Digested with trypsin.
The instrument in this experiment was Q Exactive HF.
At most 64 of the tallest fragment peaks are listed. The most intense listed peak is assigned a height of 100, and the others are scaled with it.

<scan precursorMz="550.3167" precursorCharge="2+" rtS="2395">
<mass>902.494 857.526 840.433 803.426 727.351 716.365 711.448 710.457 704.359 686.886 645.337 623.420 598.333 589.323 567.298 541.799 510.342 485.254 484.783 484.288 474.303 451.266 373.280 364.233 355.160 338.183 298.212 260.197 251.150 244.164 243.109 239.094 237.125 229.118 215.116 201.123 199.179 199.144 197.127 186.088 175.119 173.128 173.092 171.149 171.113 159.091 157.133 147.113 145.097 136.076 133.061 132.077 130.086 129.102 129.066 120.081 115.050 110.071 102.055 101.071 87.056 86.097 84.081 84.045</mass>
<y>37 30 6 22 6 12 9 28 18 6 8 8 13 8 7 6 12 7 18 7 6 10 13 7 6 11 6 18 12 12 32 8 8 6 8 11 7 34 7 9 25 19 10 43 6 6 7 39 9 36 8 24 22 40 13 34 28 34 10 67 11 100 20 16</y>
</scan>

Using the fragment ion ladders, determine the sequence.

The precursor ion (m/z 550.3167, charge 2+) has a neutral mass of 1098.619 Da.

y series (read from the C-terminus; start 19.018, water plus a proton):
y1 147.113: +128.095 = K
y2 260.197: +113.084 = L/I
y3 373.280: +113.083 = L/I
y4 510.342: +137.062 = H
y5 623.420: +113.078 = L/I
y6 710.457: +87.037 = S
y7 857.526: +147.069 = F
What remains between the final y ion and the whole peptide (MH+)? 242.10 = a gap consistent with N + Q

b-ion ladder, read starting at the N-terminus, from a single proton (1.007):
b 115.050: +114.043 = perhaps N, or G + G
b 243.109: +128.059 = Q
b 727.351: +484.242 = an unread stretch
b 840.433: +113.082 = L/I
Final b -> MH+ less water: 241.18 = a gap consistent with K + L/I

From these steps alone: {114.043}QFSLHLLK. Mass does not tell L from I, so L stands for either.

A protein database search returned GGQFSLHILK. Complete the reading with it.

GG weighs 114.043, for the gap of 114.043.
Whole peptide: calculated 1098.619 Da, measured 1098.619.

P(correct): 99%
Peak identities: 147.11 is y1, 260.20 is y2, 373.28 is y3, 510.34 is y4, 623.42 is y5, 710.46 is y6, 857.53 is y7, 115.05 is b2, 243.11 is b3, 727.35 is b7, 840.43 is b8, 129.10 is y1-18, 130.09 is y1-17, 484.29 is y8-18^2, 484.78 is y8-17^2, 87.06 is a2, 215.12 is a3, 541.80 is precursor-17^2, 173.13 is internal SL-28, 186.09 is internal GQ, 201.12 is internal SL, 251.15 is internal LH, 338.18 is internal SLH, 364.23 is internal LHI, 451.27 is internal SLHI, 485.25 is internal FSLH, 84.05 is immonium Q-17, 84.08 is immonium K-17, 86.10 is immonium L/I, 101.07 is immonium Q, 110.07 is immonium H, 120.08 is immonium F